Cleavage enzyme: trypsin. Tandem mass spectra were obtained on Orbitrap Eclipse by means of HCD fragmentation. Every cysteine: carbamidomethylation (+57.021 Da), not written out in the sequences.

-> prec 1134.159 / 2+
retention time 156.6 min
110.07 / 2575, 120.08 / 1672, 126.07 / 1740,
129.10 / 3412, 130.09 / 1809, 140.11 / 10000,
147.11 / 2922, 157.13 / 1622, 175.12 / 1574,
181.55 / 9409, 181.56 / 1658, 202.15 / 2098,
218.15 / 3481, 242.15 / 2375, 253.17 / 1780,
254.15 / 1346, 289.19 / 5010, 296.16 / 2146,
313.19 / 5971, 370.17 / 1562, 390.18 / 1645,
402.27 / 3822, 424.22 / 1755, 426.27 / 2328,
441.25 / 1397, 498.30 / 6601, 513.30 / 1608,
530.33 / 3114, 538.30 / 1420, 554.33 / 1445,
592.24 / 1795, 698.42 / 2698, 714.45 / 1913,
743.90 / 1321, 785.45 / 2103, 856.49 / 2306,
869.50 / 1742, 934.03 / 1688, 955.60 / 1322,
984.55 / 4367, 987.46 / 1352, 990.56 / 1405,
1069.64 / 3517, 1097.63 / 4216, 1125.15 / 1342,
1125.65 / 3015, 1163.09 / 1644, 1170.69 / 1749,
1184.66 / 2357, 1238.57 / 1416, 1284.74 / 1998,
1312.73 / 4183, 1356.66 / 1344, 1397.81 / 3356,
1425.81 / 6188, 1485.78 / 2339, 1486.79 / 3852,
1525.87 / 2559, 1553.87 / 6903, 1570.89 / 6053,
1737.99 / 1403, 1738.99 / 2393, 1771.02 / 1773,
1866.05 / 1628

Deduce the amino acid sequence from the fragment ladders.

The uncharged mass of the precursor at m/z 1134.159 (2+) is 2266.303 Da.

y ions, from the C-terminus, starting at water plus a proton (19.018):
y1 147.11: +128.09 = K
y2 218.15: +71.04 = A
y3 289.19: +71.04 = A
y4 402.27: +113.08 = L/I
y5 530.33: +128.06 = Q
y(n) 714.45: +184.12 = a gap (could be A + L/I, in either order)
y(n) 955.60: +241.15 = a gap (could be L/I + Q, in either order)
y(n) 1170.69: +215.09 = a gap (could be N + T, or Q + S, in either order)
Intact peptide (MH+) less the final y ion: 1096.62 = a gap, not read here

In the b series, reading runs from the N-terminus and begins at a proton (1.007):
b(n) 498.30: +497.29 = a gap, not read here
b(n) 698.42: +200.12 = a gap (could be L/I + S, or T + V, in either order)
b(n) 785.45: +87.03 = S
b(n) 856.49: +71.04 = A
b(n) 984.55: +128.06 = Q
b(n) 1097.63: +113.08 = L/I
b(n) 1184.66: +87.03 = S
b(n) 1312.73: +128.07 = Q
b(n) 1425.81: +113.08 = L/I
b(n) 1553.87: +128.06 = Q
b(n) 1737.99: +184.12 = a gap (could be A + L/I, in either order)
b(n) 1866.05: +128.06 = Q

Sequence with mass gaps: {497.29}{200.12}SAQLSQLQ{184.12}QLAAK. L is written for L/I.

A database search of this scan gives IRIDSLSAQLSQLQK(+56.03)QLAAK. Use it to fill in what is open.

497.29 Da is IRID, whose residues add up to 497.296.
200.12 Da is SL, whose residues add up to 200.116.
184.12 Da is K(+56.03), whose residues add up to 184.121.
The peptide's calculated mass is 2266.301 Da.

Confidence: 0.90
Peaks accounted for:
m/z 1553.87: b14
m/z 498.30: b4
m/z 1425.81: b13
m/z 313.19: internal QK(+56.03)
m/z 289.19: y3
m/z 984.55: b9
m/z 1097.63: b10
m/z 1312.73: b12
m/z 402.27: y4
m/z 1069.64: a10
m/z 218.15: y2
m/z 129.10: y1-H2O
m/z 1397.81: a13
m/z 530.33: y5
m/z 1125.65: precursor-NH3^2+
m/z 147.11: y1
m/z 698.42: b6
m/z 1525.87: a14
m/z 1738.99: b15 iso1
m/z 242.15: internal QL
m/z 1184.66: b11
m/z 426.27: internal LQK(+56.03)
m/z 856.49: b8
m/z 785.45: b7
m/z 714.45: y6
m/z 130.09: y1-NH3
m/z 253.17: b2-NH3
m/z 1170.69: y10
m/z 869.50: b15^2+
m/z 1866.05: b16
m/z 513.30: y5-NH3
m/z 554.33: internal QLQK(+56.03)
m/z 990.56: y18-H2O^2+
m/z 1737.99: b15
m/z 441.25: internal QK(+56.03)Q
m/z 1125.15: precursor-H2O^2+
m/z 955.60: y8